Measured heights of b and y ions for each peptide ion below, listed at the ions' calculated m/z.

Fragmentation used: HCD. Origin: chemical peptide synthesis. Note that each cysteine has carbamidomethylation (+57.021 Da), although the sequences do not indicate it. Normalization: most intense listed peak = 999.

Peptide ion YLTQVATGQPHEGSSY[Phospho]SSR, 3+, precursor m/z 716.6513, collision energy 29
277.155[330] b2
378.202[90] b3
506.261[60] b4
545.203[30] y9 2+
593.730[440] y10 2+
605.329[80] b5
657.759[10] y11 2+
686.270[210] y12 2+
736.794[360] y13 2+
766.277[30] y6
772.312[999] y14 2+
821.846[739] y15 2+
823.298[160] y7
885.876[80] y16 2+
936.400[529] y17 2+
952.341[80] y8
992.942[30] y18 2+
1089.400[40] y9
1186.453[310] y10
1371.532[20] y12

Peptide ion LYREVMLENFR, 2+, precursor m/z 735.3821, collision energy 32
175.119[999] y1
433.256[500] b3
436.230[999] y3
792.407[500] b6
809.397[999] y6
908.466[999] y7
1034.534[999] b8
1037.508[999] y8
1148.577[500] b9

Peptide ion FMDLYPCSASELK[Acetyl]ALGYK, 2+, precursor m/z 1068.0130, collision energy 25
279.116[30] b2
367.198[40] y3
394.143[190] b3
480.282[20] y4
507.227[150] b4
551.319[40] y5
670.291[170] b5
721.424[20] y6
733.371[340] y13 2+
814.903[140] y14 2+
834.508[20] y7
963.551[20] y8
1050.583[60] y9
1085.443[10] b9
1121.620[30] y10
1208.652[50] y11
1368.683[40] y12
1465.736[999] y13
1628.799[100] y14